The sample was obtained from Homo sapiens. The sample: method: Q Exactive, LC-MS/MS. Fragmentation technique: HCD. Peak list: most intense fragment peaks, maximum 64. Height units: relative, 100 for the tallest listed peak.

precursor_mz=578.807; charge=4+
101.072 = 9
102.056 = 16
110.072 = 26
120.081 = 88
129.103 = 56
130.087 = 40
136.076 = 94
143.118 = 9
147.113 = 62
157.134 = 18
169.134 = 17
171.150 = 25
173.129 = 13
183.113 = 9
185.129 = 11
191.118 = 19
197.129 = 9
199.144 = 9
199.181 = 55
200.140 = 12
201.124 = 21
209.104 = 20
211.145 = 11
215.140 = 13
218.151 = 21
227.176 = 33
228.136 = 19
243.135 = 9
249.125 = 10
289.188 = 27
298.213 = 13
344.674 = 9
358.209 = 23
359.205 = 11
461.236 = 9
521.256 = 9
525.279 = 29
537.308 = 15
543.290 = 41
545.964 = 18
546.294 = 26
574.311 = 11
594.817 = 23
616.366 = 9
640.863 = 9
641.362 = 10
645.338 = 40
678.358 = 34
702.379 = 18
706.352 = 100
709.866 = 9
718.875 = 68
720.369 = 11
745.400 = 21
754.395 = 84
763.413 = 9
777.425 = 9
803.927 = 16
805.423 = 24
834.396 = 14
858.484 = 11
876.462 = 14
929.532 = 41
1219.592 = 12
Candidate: RTTPSYVAFTDTERLIGDAAK, probability 99%
Calculated mass: 2311.1808 Da
Assigned peaks: 102.056 imm. E, 120.081 imm. F, 129.103 y1-H2O, 130.087 y1-NH3, 136.076 imm. Y, 147.113 y1, 199.181 internal LI-CO, 200.140 y2-H2O, 201.124 y2-NH3, 218.151 y2, 227.176 internal LI, 249.125 internal FT, 289.188 y3, 344.674 b6-H2O++, 359.205 b3, 461.236 y5, 525.279 b5-H2O, 537.308 y10++, 543.290 b5, 594.817 y11++, 645.338 y12++, 678.358 a6, 706.352 b6, 709.866 y13-H2O++, 718.875 y13++, 754.395 y14++, 777.425 a7, 803.927 y15++, 805.423 b7, 876.462 b8